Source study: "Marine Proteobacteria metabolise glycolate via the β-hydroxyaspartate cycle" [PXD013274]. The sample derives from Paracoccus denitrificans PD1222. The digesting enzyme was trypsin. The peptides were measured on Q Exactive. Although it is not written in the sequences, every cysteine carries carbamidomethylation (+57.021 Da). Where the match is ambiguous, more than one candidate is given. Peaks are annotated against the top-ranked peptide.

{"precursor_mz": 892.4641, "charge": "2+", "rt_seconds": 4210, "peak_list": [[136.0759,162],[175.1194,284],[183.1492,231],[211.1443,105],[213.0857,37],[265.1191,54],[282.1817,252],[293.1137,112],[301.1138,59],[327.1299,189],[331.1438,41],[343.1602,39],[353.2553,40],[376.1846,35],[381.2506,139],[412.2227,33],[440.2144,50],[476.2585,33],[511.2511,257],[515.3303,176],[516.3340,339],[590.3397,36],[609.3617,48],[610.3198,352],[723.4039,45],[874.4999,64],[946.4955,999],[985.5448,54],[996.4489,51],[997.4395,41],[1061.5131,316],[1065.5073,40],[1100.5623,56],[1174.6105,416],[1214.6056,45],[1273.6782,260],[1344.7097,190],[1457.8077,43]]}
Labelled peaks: 175.1194 is y1 | 183.1492 is PI-CO internal | 211.1443 is PI internal | 213.0857 is DP internal | 282.1817 is PIA internal | 327.1299 is b4 | 343.1602 is PSTG internal | 381.2506 is PIAV internal | 440.2144 is b5 | 511.2511 is b6 | 609.3617 is PIAVID internal | 610.3198 is b7 | 723.4039 is b8 | 946.4955 is y9 | 1061.5131 is y10 | 1174.6105 is y11 | 1273.6782 is y12 | 1344.7097 is y13 | 1457.8077 is y14
Suggested sequence: GGDPIAVIDPSTGNTITR (probable, 90%)
Chemical formula: C75H126N22O28
Calculated monoisotopic mass: 1782.9112 Da
Error: +1.4 ppm
Explained intensity: 74%
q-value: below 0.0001
Measured neutral mass: 1782.914 Da
Residues whose order the peaks leave open: G1-P4, P10-T17